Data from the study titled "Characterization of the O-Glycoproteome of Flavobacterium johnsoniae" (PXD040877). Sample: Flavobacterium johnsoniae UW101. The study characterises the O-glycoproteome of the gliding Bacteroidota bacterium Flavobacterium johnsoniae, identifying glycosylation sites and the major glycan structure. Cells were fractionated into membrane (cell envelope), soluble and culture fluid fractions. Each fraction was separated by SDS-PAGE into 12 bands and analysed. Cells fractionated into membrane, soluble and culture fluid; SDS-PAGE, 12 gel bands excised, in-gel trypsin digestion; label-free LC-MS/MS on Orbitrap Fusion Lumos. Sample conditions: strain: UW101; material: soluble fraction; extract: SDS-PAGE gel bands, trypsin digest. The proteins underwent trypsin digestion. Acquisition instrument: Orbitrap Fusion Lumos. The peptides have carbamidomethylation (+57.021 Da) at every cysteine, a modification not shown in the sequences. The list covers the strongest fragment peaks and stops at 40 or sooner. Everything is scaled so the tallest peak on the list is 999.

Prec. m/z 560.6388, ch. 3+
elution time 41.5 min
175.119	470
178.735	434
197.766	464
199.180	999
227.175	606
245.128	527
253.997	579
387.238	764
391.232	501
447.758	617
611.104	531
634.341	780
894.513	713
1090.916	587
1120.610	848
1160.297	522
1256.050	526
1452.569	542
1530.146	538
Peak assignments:
175.119  y1
199.180  a2
227.175  b2
245.128  internal-FP
447.758  y7^2+
634.341  y10^2+
894.513  y7
1120.610  y9
Best candidate: LLADFPEHLQDILR, fairly high, 90%
Modifications: none
Formula: C77H122N20O22
Mass error: -5.8 ppm
Explained intensity: 48%
Backbone bonds with an ion: 5 of 13
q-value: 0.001
Organism: Flavobacterium johnsoniae
Observed mass: 1678.895 Da